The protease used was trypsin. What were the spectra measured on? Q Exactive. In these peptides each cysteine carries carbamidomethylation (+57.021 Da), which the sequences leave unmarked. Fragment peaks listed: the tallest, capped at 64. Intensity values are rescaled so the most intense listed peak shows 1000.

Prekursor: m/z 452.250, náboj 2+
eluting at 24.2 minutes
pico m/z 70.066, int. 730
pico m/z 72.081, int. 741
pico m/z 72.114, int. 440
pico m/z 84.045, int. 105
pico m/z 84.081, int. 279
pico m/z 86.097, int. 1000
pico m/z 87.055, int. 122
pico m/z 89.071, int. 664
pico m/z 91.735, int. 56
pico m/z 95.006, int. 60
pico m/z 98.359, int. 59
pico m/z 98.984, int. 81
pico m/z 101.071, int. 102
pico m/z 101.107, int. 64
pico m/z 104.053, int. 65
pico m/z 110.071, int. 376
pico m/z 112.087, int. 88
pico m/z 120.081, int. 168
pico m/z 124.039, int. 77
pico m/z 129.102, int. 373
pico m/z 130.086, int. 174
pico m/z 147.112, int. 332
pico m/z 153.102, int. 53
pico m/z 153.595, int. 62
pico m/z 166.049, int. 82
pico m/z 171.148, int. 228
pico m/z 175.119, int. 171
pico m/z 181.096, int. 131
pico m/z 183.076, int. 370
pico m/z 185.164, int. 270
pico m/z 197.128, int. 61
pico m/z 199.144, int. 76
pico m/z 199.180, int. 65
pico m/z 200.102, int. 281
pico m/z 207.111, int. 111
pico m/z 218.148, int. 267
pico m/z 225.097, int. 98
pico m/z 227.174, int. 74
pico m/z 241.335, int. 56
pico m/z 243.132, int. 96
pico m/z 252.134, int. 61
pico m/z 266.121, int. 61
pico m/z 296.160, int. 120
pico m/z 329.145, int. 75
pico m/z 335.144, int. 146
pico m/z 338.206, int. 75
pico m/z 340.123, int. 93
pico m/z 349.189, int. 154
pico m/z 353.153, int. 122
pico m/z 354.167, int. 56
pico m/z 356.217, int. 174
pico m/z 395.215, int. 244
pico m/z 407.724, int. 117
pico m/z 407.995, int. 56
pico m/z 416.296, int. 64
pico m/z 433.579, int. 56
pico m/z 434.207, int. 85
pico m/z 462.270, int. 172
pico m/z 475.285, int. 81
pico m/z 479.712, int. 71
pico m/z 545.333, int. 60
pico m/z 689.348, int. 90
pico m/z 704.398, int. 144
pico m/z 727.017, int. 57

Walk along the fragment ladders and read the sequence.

The precursor's neutral mass is 902.485 Da, given m/z 452.250 and charge 2+.

The y series is read from the C-terminus and starts from water plus a proton (19.018):
y1 147.112: +128.094 = K
y2 218.148: +71.036 = A
y3 349.189: +131.041 = M
y4 462.270: +113.081 = L/I
y6 704.398: +242.128 = a gap that could be E + L/I, or K + N
Difference between MH+ and the last y ion: 199.09 = a gap that could be A + Q

b ions read from the N-terminal end; the starting point is a proton (1.007):
b2 200.102: +199.095 = a gap that could be A + Q
b3 329.145: +129.043 = E

Across the two ladders, b 329.145 to the complement of y 462.270: 113.09 = L/I

Together the steps give [199.095]ELLMAK, with each open stretch written as its mass. L stands for leucine or isoleucine, which have the same mass.

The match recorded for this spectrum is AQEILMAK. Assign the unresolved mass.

- AQ: calculated 199.096, observed 199.095
Calculated mass 902.490 Da; observed 902.485 Da.

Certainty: secure
Marked peaks:
  84.05 imm(E-H2O)
  84.08 imm(K-NH3)
  86.10 imm(L/I)
  101.07 imm(Q)
  101.11 imm(K)
  104.05 imm(M)
  129.10 y1-H2O
  130.09 y1-NH3
  147.11 y1
  183.08 b2-NH3
  200.10 b2
  218.15 y2
  329.15 b3
  338.21 internal-EIL-H2O
  349.19 y3
  356.22 internal-EIL
  407.72 y7-H2O(2+)
  462.27 y4
  704.40 y6